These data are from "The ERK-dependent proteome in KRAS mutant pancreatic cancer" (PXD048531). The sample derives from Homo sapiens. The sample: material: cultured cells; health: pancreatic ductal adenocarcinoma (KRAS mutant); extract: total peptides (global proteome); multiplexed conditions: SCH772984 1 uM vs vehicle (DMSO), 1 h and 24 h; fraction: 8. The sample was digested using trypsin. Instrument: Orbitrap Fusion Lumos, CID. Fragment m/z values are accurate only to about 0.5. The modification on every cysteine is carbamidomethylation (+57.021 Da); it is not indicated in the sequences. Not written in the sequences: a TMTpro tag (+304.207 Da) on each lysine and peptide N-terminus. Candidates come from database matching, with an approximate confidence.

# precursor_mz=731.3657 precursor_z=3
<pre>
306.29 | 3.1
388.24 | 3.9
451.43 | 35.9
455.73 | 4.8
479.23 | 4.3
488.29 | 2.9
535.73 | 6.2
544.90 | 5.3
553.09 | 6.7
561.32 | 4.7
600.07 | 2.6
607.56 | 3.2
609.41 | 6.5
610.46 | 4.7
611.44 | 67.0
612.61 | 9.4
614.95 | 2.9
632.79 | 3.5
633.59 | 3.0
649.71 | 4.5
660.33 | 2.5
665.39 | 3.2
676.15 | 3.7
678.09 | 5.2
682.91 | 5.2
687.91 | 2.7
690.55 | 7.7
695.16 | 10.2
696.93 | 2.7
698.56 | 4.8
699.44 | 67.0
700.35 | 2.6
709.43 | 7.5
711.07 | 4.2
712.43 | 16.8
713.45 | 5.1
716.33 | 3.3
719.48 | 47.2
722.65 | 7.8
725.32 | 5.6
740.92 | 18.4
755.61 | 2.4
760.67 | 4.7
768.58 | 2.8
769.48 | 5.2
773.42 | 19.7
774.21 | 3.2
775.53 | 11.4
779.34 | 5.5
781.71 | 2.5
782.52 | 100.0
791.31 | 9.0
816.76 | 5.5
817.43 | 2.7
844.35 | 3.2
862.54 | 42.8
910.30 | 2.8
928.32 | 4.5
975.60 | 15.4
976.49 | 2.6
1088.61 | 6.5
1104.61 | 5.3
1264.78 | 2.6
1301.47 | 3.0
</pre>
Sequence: ENQVSIECDTTCK
Chance of being right: 99%
Lower-ranked matches: none
Mods: only the fixed ones | Elemental formula: C77[13C]14H152N20[15N]4O33S2 | Monoisotopic mass: 2191.0746 Da | Precursor mass error: +0.3 ppm | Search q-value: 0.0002 | Protein: NF-X1-type zinc finger protein NFXL1 (NFXL1, Q6ZNB6) | Location: 816-828 | Taxon: Homo sapiens | Observed mass: 2191.075 Da | Order not fixed by the main ion series: E1-V4
Fragment annotation: y1 +K (451.43); y2 +C (611.44); y2^2+ (306.29); y3 +T (712.43); y6 +CDT (1088.61); y6^2+ (544.90); y7^2+ +E (609.41); y9^2+ +SI (709.43); b4 (775.53); b5 +S (862.54); b6 +I (975.60); b7 +E (1104.61); b8 +C (1264.78); b9^2+ +D (690.55); b10^2+ +T (740.92); b11^2+ +T (791.31); b11-18^2+ (782.52); y2 isotope (612.61); y3 isotope (713.45); b6 isotope (976.49)